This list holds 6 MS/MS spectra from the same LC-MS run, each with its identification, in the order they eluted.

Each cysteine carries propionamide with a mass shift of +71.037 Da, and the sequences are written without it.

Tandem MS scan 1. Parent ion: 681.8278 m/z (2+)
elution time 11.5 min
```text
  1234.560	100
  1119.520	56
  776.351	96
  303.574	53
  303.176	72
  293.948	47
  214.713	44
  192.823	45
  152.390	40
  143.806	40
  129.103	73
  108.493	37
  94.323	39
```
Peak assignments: 1234.560 -> y10, 776.351 -> y6, 303.176 -> y2, 1119.520 -> y9
Plausible peptides:
1) KDETISQEEQR (0.90)
Calculated monoisotopic mass: 1361.6423 Da | Cleavages seen: 4 of 10 | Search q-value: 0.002 | Observed mass: 1361.641 Da

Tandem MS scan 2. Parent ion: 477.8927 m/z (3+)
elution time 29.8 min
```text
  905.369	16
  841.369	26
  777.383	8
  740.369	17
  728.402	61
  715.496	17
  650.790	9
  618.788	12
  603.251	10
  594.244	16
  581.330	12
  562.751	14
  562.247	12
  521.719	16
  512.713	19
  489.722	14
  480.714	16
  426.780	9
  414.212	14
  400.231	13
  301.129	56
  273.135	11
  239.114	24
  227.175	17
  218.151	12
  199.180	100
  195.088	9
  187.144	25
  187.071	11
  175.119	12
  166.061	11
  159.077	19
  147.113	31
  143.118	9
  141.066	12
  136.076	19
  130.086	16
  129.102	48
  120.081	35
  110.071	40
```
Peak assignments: 199.180 -> a2, 301.129 -> int. YH, 129.102 -> y1-H2O, 110.071 -> Imm-H, 120.081 -> Imm-F, 147.113 -> y1, 841.369 -> y7-CH4SO, 239.114 -> int. HT, 136.076 -> Imm-Y, 512.713 -> y8-H2O++, 227.175 -> b2, 905.369 -> y7, 594.244 -> y9-H2O++, 130.086 -> y1-NH3, 521.719 -> y8++, 489.722 -> y8-CH4SO++, 414.212 -> int. IYH, 273.135 -> int. YH-CO, 603.251 -> y9++, 650.790 -> y10-H2O++
Plausible peptides:
1) IIYHTSFEM[Oxidation]M[Oxidation]K (0.90)
Calculated monoisotopic mass: 1430.6574 Da | Cleavages seen: 4 of 10 | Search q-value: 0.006 | Observed mass: 1430.656 Da

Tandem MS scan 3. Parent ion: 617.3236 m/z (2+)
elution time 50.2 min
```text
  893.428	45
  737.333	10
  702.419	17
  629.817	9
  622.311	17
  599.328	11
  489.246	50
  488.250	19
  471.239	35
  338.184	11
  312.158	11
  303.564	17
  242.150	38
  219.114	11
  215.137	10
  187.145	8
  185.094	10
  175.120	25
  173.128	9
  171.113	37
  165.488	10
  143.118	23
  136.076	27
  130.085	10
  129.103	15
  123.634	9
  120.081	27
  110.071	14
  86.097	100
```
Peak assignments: 86.097 -> Imm-L/I, 893.428 -> y7, 242.150 -> b3, 171.113 -> b2, 120.081 -> Imm-F, 136.076 -> Imm-Y, 175.120 -> y1, 143.118 -> a2, 622.311 -> y4, 110.071 -> Imm-H, 338.184 -> y2, 737.333 -> y5
Plausible peptides:
1) GLAVGVDFHYR (0.99)
Calculated monoisotopic mass: 1232.6302 Da | Cleavages seen: 7 of 10 | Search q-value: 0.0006 | Observed mass: 1232.633 Da

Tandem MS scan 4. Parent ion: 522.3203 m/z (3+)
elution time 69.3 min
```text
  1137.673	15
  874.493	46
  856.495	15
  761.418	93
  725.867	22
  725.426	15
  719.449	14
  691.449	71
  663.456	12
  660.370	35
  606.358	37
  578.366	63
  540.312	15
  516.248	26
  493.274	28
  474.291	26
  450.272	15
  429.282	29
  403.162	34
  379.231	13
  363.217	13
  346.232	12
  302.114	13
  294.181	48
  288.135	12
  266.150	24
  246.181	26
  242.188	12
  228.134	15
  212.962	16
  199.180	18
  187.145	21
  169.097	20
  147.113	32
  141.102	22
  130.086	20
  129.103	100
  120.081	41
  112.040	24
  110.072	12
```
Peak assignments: 129.103 -> y1-H2O, 761.418 -> y6, 691.449 -> b7, 578.366 -> b6, 660.370 -> y5, 403.162 -> int. TWD, 147.113 -> y1, 246.181 -> y2, 474.291 -> y4, 516.248 -> int. LTWD, 266.150 -> int. APP, 141.102 -> int. AP-CO, 130.086 -> y1-NH3, 169.097 -> int. AP, 1137.673 -> y10-H2O, 856.495 -> y7-H2O, 302.114 -> int. WD, 379.231 -> int. PPAL, 346.232 -> b7++, 242.188 -> b2, 288.135 -> int. TW, 663.456 -> a7
Plausible peptides:
1) LKAPPALLTWDIVK (0.99)
Calculated monoisotopic mass: 1563.9389 Da | Cleavages seen: 8 of 13 | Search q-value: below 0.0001 | Observed mass: 1563.939 Da

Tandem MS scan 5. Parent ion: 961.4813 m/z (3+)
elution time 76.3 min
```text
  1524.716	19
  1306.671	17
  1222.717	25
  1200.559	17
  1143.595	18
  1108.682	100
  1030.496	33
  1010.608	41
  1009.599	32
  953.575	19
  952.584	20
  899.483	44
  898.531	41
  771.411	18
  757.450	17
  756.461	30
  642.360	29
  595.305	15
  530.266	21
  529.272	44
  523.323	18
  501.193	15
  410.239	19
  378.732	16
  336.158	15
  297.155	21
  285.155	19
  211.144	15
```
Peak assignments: 529.272 -> y4, 1030.496 -> y8, 642.360 -> y5, 297.155 -> int. PAGA, 410.239 -> b5, 523.323 -> b6, 1143.595 -> y9, 211.144 -> b2
Plausible peptides:
1) LPAGALLGEENKGYYYLMQELPQER (0.90)
Calculated monoisotopic mass: 2881.4320 Da | Cleavages seen: 7 of 24 | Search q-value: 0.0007 | Observed mass: 2881.422 Da

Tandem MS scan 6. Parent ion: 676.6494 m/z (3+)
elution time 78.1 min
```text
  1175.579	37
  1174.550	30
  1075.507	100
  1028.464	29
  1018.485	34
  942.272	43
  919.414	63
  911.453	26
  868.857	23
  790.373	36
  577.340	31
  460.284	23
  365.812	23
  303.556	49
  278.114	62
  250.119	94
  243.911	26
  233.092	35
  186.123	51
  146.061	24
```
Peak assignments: 1075.507 -> y9, 250.119 -> a2, 919.414 -> y7, 278.114 -> b2, 790.373 -> y6, 1018.485 -> y8
Plausible peptides:
1) NYNVDFTVGVEFEEHTK (0.90)
Calculated monoisotopic mass: 2026.9272 Da | Cleavages seen: 5 of 16 | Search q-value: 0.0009 | Observed mass: 2026.926 Da

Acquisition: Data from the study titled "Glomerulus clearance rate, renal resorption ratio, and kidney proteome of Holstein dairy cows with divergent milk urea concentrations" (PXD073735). Species sampled: Bos taurus. Experimental condition: strain: German Holstein; material: kidney cortex and medulla; medium: total mixed ration, 15% crude protein. For digestion, trypsin was used. Which instrument? Q Exactive HF.